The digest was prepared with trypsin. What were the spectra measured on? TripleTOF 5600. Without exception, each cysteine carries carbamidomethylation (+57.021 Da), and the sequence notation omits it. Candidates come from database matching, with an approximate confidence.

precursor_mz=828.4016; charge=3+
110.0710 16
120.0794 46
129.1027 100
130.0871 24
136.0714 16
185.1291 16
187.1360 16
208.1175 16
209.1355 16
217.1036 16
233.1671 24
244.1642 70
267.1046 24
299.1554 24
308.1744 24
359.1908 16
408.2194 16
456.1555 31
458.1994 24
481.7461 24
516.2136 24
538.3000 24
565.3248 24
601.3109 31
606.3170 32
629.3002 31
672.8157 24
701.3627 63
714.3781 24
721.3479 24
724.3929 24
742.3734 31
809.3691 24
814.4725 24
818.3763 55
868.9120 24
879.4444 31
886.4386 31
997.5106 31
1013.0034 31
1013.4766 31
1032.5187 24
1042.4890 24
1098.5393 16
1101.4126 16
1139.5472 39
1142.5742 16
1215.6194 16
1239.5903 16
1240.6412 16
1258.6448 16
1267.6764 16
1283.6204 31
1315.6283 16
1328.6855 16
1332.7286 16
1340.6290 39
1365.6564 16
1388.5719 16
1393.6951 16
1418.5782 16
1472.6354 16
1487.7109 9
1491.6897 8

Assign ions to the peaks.
imm. H = 110.0710; imm. F = 120.0794; y1-H2O = 129.1027; y1-NH3 = 130.0871; y2 = 244.1642; b9-H2O++ = 481.7461; b5 = 516.2136; y4 = 538.3000; b6 = 629.3002; b13++ = 672.8157; y5 = 701.3627; y19+++ = 721.3479; b7 = 742.3734; b16-H2O++ = 809.3691; b16++ = 818.3763; b8 = 879.4444; y18++ = 1013.0034; y9 = 1139.5472; y12 = 1340.6290

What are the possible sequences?
YASHGLLHTYGSGGYAFYFFPK (confidence 99%)